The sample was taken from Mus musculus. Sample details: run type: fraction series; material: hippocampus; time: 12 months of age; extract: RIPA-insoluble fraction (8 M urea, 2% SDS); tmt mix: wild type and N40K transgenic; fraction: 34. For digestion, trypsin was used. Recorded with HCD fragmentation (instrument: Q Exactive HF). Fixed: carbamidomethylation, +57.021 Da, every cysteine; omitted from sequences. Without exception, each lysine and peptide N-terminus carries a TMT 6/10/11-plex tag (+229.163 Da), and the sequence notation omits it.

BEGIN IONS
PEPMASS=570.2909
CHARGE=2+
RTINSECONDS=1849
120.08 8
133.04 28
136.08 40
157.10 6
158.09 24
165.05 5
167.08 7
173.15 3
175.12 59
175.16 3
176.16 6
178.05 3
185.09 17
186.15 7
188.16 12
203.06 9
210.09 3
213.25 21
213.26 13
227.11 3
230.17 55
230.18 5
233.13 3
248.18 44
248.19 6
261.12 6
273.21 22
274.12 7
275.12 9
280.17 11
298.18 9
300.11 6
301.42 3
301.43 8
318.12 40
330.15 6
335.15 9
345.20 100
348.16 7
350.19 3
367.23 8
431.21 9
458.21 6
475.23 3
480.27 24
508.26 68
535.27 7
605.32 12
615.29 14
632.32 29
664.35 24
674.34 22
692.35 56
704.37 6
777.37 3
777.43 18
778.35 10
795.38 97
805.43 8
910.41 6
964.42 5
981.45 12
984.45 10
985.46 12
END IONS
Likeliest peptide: DYPSLCR (0.99)
Chemical formula: C46[13C]4H79N12[15N]O15S | Monoisotopic mass: 1138.5644 Da | Bond coverage: 6 of 6 | Order taken from the database: none
Peak identities: immonium C(cam) at 133.04, immonium Y at 136.08, int PS-CO at 157.10, y1-NH3 at 158.09, int PS-H2O at 167.08, y1 at 175.12, int PS at 185.09, intact tag at 230.17, int YP-CO at 233.13, int YP at 261.12, int LC at 274.12, int PSL-H2O at 280.17, int PSL at 298.18, y2-NH3 at 318.12, int YPS-H2O at 330.15, y2 at 335.15, b1 at 345.20, int YPS at 348.16, y3-NH3 at 431.21, int PSLC at 458.21, a2 at 480.27, b2 at 508.26, y4 at 535.27, b3 at 605.32, y5-NH3 at 615.29, y5 at 632.32, a4 at 664.35, b4-H2O at 674.34, b4 at 692.35, y6-H2O at 777.37, a5 at 777.43, y6-NH3 at 778.35, y6 at 795.38, b5 at 805.43